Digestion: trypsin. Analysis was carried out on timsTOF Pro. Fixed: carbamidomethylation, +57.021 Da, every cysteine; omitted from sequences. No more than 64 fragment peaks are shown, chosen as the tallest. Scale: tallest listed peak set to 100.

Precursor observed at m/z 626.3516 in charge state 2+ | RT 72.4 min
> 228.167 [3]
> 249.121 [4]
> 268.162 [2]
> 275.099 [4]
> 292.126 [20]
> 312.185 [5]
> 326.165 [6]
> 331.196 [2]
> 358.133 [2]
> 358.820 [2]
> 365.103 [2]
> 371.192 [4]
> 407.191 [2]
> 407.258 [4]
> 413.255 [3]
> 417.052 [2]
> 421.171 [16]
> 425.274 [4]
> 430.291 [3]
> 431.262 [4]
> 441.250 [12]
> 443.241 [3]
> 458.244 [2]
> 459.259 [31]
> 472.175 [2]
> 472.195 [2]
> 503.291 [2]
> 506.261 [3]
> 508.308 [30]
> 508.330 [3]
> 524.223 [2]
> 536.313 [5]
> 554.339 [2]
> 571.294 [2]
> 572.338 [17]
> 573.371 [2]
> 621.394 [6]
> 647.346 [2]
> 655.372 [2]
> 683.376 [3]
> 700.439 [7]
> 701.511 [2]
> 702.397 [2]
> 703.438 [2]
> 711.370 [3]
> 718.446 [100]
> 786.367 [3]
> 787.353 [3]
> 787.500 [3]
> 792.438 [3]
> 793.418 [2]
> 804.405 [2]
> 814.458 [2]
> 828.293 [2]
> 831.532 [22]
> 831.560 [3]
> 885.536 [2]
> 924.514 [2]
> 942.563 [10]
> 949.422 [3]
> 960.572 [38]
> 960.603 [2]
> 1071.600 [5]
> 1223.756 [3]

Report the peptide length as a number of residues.
Its length is 10 residues.

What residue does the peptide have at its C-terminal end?
It is lysine (K).

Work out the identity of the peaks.
249.12 = int. TF | 275.10 = b(2)-NH3 | 292.13 = b(2) | 371.19 = int. QEI | 407.26 = y(3) | 421.17 = b(3) | 425.27 = int. IPLT | 459.26 = int. PLTF | 508.31 = y(4) | 536.31 = y(9)-NH3^2 | 572.34 = int. PLTFI | 621.39 = y(5) | 700.44 = y(6)-H2O | 718.45 = y(6) | 831.53 = y(7) | 942.56 = y(8)-H2O | 960.57 = y(8) | 1071.60 = y(9)-NH3

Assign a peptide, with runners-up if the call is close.
YQEIPLTFIK, 99%